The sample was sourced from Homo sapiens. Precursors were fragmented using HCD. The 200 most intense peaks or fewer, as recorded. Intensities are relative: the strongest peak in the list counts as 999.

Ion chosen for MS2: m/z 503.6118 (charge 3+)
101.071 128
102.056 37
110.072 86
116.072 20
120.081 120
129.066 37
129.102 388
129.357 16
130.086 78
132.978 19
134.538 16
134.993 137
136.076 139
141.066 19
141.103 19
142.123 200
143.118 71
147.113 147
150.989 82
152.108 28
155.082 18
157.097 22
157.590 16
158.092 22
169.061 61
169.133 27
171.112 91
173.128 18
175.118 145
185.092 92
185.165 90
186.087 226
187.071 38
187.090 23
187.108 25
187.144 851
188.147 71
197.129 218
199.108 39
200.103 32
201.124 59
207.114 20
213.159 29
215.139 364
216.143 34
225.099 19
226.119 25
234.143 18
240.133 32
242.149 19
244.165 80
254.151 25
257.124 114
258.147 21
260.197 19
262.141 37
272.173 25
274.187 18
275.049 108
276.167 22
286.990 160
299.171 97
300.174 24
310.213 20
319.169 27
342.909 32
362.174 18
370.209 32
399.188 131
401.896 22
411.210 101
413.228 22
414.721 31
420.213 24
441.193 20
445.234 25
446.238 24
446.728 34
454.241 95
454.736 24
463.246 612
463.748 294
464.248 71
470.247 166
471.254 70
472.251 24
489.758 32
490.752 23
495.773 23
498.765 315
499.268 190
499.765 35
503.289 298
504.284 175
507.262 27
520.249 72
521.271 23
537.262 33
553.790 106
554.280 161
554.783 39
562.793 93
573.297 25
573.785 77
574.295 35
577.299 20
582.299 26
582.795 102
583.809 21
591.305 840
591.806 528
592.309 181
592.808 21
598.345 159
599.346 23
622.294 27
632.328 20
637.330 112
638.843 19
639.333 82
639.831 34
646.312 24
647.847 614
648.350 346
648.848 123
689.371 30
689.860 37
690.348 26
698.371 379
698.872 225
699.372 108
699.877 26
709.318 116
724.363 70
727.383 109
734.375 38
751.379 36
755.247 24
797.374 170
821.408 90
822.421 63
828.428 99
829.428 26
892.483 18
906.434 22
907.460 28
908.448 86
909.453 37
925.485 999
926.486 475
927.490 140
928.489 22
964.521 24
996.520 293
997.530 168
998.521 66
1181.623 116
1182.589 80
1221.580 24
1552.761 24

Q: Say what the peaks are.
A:
| m/z | ion |
|---|---|
| 175.118 | y1 +R |
| 276.167 | y2 +T |
| 413.228 | y3 +H |
| 207.114 | y3++ |
| 470.247 | y4 +G |
| 598.345 | y5 +K |
| 727.383 | y6 +E |
| 828.428 | y7 +T |
| 414.721 | y7++ |
| 925.485 | y8 +P |
| 463.246 | y8++ |
| 996.520 | y9 +A |
| 498.765 | y9++ |
| 562.793 | y10++ +Q |
| 591.305 | y11++ +G |
| 647.847 | y12++ +I |
| 698.371 | y13++ +T |
| 215.139 | b2 +IT |
| 158.092 | y1-NH3 |
| 454.241 | y8-H2O++ |
| 454.736 | y8-NH3++ |
| 489.758 | y9-H2O++ |
| 553.790 | y10-H2O++ |
| 554.280 | y10-NH3++ |
| 582.299 | y11-H2O++ |
| 582.795 | y11-NH3++ |
| 638.843 | y12-H2O++ |
| 639.333 | y12-NH3++ |
| 689.371 | y13-H2O++ |
| 689.860 | y13-NH3++ |
| 197.129 | b2-H2O |
| 310.213 | b3-H2O |
| 187.144 | a2 |
| 143.118 | internal-IG-CO |
| 171.112 | internal-IG |
| 186.087 | internal-GQ |
| 199.108 | internal-PT |
| 200.103 | internal-QA |
| 240.133 | internal-EK-H2O |
| 257.124 | internal-GQA |
| 258.147 | internal-EK |
| 299.171 | internal-IGQ |
| 370.209 | internal-IGQA |
| 399.188 | internal-APTE |
| 101.071 | imm. Q |
| 102.056 | imm. E |
| 110.072 | imm. H |
| 187.090 | internal-GQ isotope |
| 188.147 | a2 isotope |
| 216.143 | b2 isotope |
| 300.174 | internal-IGQ isotope |
| 463.748 | y8++ isotope |
| 464.248 | y8++ 2nd isotope |
| 471.254 | y4 isotope |
| 499.268 | y9++ isotope |
| 499.765 | y9++ 2nd isotope |
| 554.783 | y10-NH3++ isotope |
| 591.806 | y11++ isotope |
| 592.309 | y11++ 2nd isotope |
| 592.808 | y11++ 3rd isotope |
| 599.346 | y5 isotope |
| 639.831 | y12-NH3++ isotope |
| 648.350 | y12++ isotope |
| 648.848 | y12++ 2nd isotope |
| 698.872 | y13++ isotope |
| 699.372 | y13++ 2nd isotope |
| 699.877 | y13++ 3rd isotope |
| 829.428 | y7 isotope |
| 926.486 | y8 isotope |
| 927.490 | y8 2nd isotope |
| 928.489 | y8 3rd isotope |
| 997.530 | y9 isotope |

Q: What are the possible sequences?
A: {"ITIGQAPTEKGHTR": "99%"}

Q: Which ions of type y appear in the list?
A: y1, y2, y3, y4, y5, y6, y7, y8, y9, y10, y11, y12 and y13.

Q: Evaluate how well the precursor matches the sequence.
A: Computed m/z 503.6108, giving +1.9 ppm error.

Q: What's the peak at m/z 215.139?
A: Assignment for m/z 215.139: b2, i.e. the first 2 residues (IT), charge 1+.